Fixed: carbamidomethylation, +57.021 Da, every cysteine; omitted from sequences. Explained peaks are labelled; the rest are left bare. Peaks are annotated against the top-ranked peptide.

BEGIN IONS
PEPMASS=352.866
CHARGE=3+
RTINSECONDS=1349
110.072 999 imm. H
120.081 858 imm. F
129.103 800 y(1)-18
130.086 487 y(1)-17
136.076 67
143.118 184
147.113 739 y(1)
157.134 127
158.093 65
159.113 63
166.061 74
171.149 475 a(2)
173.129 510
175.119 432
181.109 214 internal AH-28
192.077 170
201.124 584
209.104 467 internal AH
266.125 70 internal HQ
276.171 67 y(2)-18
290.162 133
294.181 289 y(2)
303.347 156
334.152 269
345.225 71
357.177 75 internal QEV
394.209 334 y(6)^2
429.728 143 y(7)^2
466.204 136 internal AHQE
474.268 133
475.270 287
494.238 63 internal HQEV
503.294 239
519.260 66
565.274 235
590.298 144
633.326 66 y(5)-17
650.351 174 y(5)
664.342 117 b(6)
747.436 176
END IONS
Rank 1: VVAHQEVFK (99%)
Formula: C49H77N13O13
Intensity explained: 61%
Bond coverage: 6 of 8
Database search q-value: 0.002
Precursor neutral mass: 1055.576 Da
Order taken from the database: Q5-E6

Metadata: Derived from Macrostomum lignano. Footprint, tail tissue or PNA pull-down proteins reduced (DTT), alkylated (iodoacetamide), digested with trypsin, chymotrypsin, V8, LysC or LysN, ZipTip C18 cleanup; nano-HPLC C18 column coupled to Q Exactive. Experimental condition: strain: DV1; material: tail tissue; extract: deglycosylated. The digesting enzyme was trypsin. Tandem mass spectra were obtained on Q Exactive by means of HCD fragmentation.